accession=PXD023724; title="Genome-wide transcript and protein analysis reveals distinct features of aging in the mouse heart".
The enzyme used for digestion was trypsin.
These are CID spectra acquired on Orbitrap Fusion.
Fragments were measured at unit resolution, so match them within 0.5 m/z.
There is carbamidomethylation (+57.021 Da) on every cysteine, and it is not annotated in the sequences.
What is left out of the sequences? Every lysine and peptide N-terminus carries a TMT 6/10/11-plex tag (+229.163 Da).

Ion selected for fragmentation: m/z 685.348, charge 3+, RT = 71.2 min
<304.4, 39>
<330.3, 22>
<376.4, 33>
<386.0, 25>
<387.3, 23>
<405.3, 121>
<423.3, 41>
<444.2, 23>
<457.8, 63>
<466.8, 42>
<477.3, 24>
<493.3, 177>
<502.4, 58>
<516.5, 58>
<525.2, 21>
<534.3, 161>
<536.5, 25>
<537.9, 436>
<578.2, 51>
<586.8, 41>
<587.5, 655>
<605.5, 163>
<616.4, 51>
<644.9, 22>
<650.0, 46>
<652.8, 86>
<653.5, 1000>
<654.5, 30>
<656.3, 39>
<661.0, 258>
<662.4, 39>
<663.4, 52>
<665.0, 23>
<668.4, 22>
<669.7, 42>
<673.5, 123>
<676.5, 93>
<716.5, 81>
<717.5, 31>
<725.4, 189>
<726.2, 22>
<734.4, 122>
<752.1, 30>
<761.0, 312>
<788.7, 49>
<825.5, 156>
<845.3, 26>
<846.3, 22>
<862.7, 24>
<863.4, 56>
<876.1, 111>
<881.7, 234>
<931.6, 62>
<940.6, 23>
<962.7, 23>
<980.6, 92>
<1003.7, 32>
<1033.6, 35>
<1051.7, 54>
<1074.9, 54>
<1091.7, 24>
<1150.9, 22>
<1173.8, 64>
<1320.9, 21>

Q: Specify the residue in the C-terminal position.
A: R, arginine.

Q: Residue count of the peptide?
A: The peptide is 18 residues long.

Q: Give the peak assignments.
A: 304.4 is y2 | 387.3 is y3-H2O | 405.3 is y3 | 493.3 is b9-H2O++ | 502.4 is b9++ | 534.3 is y4 | 537.9 is b10++ | 587.5 is b11++ | 605.5 is y5 or y11++ | 616.4 is b4 | 669.7 is y13++ | 716.5 is y6-H2O or b13-H2O++ | 725.4 is b13++ | 734.4 is y6 | 761.0 is b14++ | 788.7 is b6 | 863.4 is y7-H2O | 876.1 is b16++ | 881.7 is y7 | 940.6 is b17++ | 980.6 is y8 | 1003.7 is b9 | 1051.7 is y9 | 1173.8 is b11 | 1320.9 is b12

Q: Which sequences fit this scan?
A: {"SAEVTAGSAAVFEAETER": "very high, 99%"}